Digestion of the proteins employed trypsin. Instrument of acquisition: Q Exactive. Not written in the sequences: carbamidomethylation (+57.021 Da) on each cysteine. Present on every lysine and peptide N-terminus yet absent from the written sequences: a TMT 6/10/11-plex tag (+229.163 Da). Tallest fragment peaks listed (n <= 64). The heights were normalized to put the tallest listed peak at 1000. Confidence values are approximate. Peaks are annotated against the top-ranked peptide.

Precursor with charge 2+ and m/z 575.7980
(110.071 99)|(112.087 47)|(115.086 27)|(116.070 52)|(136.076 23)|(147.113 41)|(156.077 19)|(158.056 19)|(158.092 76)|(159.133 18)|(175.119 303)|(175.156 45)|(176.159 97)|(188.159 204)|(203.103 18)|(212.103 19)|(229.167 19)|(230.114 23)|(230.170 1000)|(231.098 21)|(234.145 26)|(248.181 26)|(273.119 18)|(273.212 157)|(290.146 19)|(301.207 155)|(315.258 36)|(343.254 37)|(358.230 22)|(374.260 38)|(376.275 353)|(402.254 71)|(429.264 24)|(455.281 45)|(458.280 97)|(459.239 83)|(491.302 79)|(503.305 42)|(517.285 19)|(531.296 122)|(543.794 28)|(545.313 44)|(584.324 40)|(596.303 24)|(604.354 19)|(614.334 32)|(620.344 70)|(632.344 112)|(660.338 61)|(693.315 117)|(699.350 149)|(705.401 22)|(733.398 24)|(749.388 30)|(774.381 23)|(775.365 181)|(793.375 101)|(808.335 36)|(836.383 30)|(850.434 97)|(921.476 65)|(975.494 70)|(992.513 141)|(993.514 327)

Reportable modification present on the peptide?
None to report.

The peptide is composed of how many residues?
Peptide length = 8 residues.

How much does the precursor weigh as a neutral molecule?
1149.581 Da. Working: subtract the proton mass 1.00728 from the m/z, then multiply by 2.

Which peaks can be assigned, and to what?
112.09 Imm-R-NH3, 158.09 y1-NH3, 175.12 y1, 230.17 whole tag, 273.12 y2-NH3, 290.15 y2, 315.26 a1, 343.25 b1, 458.28 b2, 545.31 b3, 614.33 b4-H2O, 632.34 b4, 693.32 y6, 705.40 a5, 733.40 b5, 808.34 y7

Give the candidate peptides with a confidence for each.
LDSSTQDR
How sure: 99%
Lower-ranked matches: -

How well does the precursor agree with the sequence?
The computed m/z is 575.7987; the error is therefore -1.2 ppm.

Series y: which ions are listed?
y1, y2, y6 and y7.